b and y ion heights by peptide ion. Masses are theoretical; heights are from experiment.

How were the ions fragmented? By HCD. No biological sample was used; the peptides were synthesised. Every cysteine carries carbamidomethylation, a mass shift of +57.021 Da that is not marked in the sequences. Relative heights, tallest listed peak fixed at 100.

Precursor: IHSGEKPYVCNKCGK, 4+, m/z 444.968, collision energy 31
-----
[147.113, 7.24] y1
[182.586, 1.16] y3 2+
[204.134, 10.99] y2
[246.634, 2.10] y4 2+
[251.150, 73.24] b2
[303.655, 2.15] y5 2+
[326.674, 0.84] b6 2+
[338.182, 8.10] b3
[364.165, 32.67] y3
[375.201, 0.90] b7 2+
[375.844, 62.11] y9 3+
[383.670, 12.92] y6 2+
[391.190, 1.38] b10 3+
[395.204, 3.75] b4
[418.542, 1.50] y10 3+
[429.205, 1.39] b11 3+
[433.205, 19.47] y7 2+
[456.732, 5.03] b8 2+
[480.564, 7.91] y12 3+
[492.260, 12.49] y4
[509.575, 65.67] y13 3+
[514.736, 33.40] y8 2+
[524.246, 17.24] b5
[525.247, 6.03] b13 3+
[544.254, 6.12] b14 3+
[555.261, 57.57] y14 3+
[563.263, 100.00] y9 2+
[586.282, 0.86] b10 2+
[606.303, 13.85] y5
[627.310, 7.43] y10 2+
[643.303, 0.68] b11 2+
[652.341, 4.15] b6
[691.831, 2.69] y11 2+
[720.342, 6.55] y12 2+
[763.858, 7.42] y13 2+
[766.333, 28.86] y6
[865.402, 16.82] y7
[1028.465, 6.46] y8
[1125.518, 7.13] y9
-----

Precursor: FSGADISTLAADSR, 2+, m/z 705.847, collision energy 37
-----
[175.119, 10.27] y1
[235.108, 15.94] b2
[262.151, 100.00] y2
[292.129, 13.12] b3
[363.166, 4.15] b4
[377.178, 6.60] y3
[448.215, 8.68] y4
[478.193, 10.59] b5
[519.252, 21.67] y5
[591.277, 1.28] b6
[632.336, 15.04] y6
[733.384, 22.56] y7
[820.416, 75.39] y8
[933.500, 25.54] y9
[1048.527, 22.46] y10
[1119.564, 4.88] y11
[1176.585, 14.53] y12
[1263.618, 6.23] y13
-----

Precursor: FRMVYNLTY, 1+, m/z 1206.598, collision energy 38
-----
[182.081, 6.76] y1
[283.129, 19.87] y2
[304.177, 100.00] b2
[435.217, 34.64] b3
[534.286, 24.58] b4
[697.349, 17.53] b5
[811.392, 55.22] b6
[924.476, 11.48] b7
[1025.524, 21.59] b8
[1059.529, 9.95] y8
-----

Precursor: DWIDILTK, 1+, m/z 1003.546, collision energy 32
-----
[248.160, 22.24] y2
[302.114, 48.49] b2
[361.245, 40.21] y3
[415.198, 28.44] b3
[474.329, 49.61] y4
[530.225, 100.00] b4
[589.356, 38.92] y5
[643.309, 76.03] b5
[756.393, 36.43] b6
[857.440, 32.54] b7
[888.519, 22.35] y7
-----

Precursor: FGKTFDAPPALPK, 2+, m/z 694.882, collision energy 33
-----
[147.113, 14.56] y1
[205.097, 2.27] b2
[244.166, 100.00] y2
[333.192, 14.88] b3
[357.250, 8.78] y3
[428.287, 0.92] y4
[432.716, 4.64] b8 2+
[434.240, 22.60] b4
[481.243, 2.30] b9 2+
[516.761, 1.52] b10 2+
[525.340, 6.62] y5
[573.303, 0.42] b11 2+
[581.308, 5.65] b5
[592.837, 8.12] y11 2+
[621.348, 5.55] y12 2+
[622.392, 45.24] y6
[693.429, 25.17] y7
[696.335, 7.06] b6
[767.372, 12.43] b7
[808.456, 15.19] y8
[864.425, 2.17] b8
[955.525, 18.88] y9
[961.478, 0.93] b9
[1032.515, 7.07] b10
[1056.572, 22.75] y10
[1145.599, 12.28] b11
[1184.667, 0.53] y11
[1241.689, 0.60] y12
[1242.652, 0.75] b12
-----

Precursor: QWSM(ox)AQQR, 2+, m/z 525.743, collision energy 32
-----
[175.119, 64.01] y1
[303.178, 33.74] y2
[315.145, 4.50] b2
[325.158, 4.80] y5 2+
[368.674, 6.70] y6 2+
[431.236, 45.92] y3
[502.273, 91.94] y4
[649.309, 26.32] y5
[736.341, 100.00] y6
-----

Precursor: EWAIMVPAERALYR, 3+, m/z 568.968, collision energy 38
-----
[175.119, 23.43] y1
[316.129, 7.86] b2
[338.182, 2.16] y2
[339.706, 10.05] y5 2+
[387.166, 4.82] b3
[404.227, 1.31] y6 2+
[439.746, 1.11] y7 2+
[451.266, 1.81] y3
[488.272, 58.64] y8 2+
[522.303, 5.23] y4
[537.806, 38.01] y9 2+
[603.327, 100.00] y10 2+
[659.869, 41.75] y11 2+
[678.405, 2.53] y5
[684.361, 0.73] b12 2+
[695.387, 58.84] y12 2+
[788.427, 0.99] y13 2+
[807.447, 1.06] y6
[878.484, 0.98] y7
[975.537, 12.16] y8
[1074.605, 0.87] y9
[1205.646, 0.79] y10
-----

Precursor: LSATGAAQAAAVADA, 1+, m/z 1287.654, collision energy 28
-----
[572.304, 21.81] b7
[700.362, 32.74] b8
[716.357, 27.71] y8
[771.400, 71.78] b9
[842.437, 77.64] b10
[913.474, 100.00] b11
[1012.542, 59.81] b12
[1083.579, 25.85] b13
[1198.606, 21.36] b14
-----

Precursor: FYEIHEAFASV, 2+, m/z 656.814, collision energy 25
-----
[118.086, 21.80] y1
[205.118, 100.00] y2
[276.155, 11.51] y3
[311.139, 13.45] b2
[410.187, 0.61] b6 2+
[423.224, 4.04] y4
[440.182, 6.60] b3
[445.706, 3.96] b7 2+
[494.261, 0.52] y5
[519.240, 6.54] b8 2+
[553.266, 1.00] b4
[554.759, 9.83] b9 2+
[598.275, 12.90] b10 2+
[623.304, 0.45] y6
[690.325, 5.84] b5
[760.362, 3.70] y7
[819.367, 8.92] b6
[873.446, 3.67] y8
[890.404, 24.96] b7
[1002.489, 13.45] y9
[1037.473, 32.20] b8
[1108.510, 49.78] b9
[1165.552, 3.45] y10
[1195.542, 11.58] b10
-----